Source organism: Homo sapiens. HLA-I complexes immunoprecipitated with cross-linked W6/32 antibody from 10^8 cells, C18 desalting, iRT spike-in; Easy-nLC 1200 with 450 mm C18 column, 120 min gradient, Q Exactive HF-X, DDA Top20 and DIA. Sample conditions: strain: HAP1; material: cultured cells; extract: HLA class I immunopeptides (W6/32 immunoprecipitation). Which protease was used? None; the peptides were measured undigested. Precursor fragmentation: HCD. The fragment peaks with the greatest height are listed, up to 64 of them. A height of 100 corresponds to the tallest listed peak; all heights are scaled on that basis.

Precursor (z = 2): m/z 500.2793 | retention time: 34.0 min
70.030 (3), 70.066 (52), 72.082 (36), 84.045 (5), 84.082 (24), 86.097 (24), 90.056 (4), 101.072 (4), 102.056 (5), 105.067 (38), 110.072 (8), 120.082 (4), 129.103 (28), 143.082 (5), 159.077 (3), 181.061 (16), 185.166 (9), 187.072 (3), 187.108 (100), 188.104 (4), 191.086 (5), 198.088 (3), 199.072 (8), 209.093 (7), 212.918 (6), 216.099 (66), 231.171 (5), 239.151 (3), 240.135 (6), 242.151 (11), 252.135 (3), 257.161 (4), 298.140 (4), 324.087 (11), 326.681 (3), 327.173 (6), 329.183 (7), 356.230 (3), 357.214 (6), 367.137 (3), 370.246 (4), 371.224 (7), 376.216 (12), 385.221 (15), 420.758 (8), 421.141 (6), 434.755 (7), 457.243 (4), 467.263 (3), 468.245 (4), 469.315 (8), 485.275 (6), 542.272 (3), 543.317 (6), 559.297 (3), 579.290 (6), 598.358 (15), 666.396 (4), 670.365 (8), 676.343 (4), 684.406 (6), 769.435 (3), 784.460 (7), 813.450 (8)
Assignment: SQIQKVEPA, probability 99%
Mods: none
Theoretical neutral mass: 998.5397 Da
Mass error: +4.4 ppm
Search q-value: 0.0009
Source protein: Mediator of DNA damage checkpoint protein 1 (MDC1, Q14676)
Location: 1786-1794
Species: Homo sapiens
Order not fixed by the main ion series: S1-Q2, K5-V6
Ions assigned: Imm-P 70.066, Imm-V 72.082, Imm-E-H2O 84.045, Imm-K-NH3 84.082, Imm-L/I 86.097, y1+ 90.056, Imm-Q 101.072, Imm-E 102.056, y2+ 187.108, a2+ 188.104, b2-H2O+ 198.088, b2-NH3+ 199.072, b2+ 216.099, int. QI 242.151, int. QK 257.161, y3-H2O+ 298.140, b3+ 329.183, int. QKV 356.230, int. KVE 357.214, int. IQK 370.246, b4+ 457.243, int. IQKV 469.315, int. QKVE 485.275, y5+ 543.317, b6-H2O+ 666.396, b6+ 684.406, y7+ 784.460, b7+ 813.450